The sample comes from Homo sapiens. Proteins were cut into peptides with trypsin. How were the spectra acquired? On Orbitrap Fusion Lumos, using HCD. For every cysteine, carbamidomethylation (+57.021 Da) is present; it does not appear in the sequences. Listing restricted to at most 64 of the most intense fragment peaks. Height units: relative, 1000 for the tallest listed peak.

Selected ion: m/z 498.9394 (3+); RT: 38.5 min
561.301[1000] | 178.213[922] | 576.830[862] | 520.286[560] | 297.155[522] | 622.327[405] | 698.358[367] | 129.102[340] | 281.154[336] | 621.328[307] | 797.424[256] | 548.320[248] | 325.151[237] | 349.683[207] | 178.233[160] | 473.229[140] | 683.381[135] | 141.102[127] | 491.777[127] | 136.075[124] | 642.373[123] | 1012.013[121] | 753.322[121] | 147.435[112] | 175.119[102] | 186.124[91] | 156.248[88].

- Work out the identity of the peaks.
  y1 175.119, y5 561.301, y5^2 281.154, y6 698.358, y6^2 349.683, y7 797.424, y8^2 520.286, y9^2 576.830, y12^2 683.381, b4-H2O 325.151

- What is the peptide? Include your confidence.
  EGGVLK[GG]VHPTSTR, very strong, 99%

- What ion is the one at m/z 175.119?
  m/z 175.119 represents y1, namely the last residue (R), charge 1+.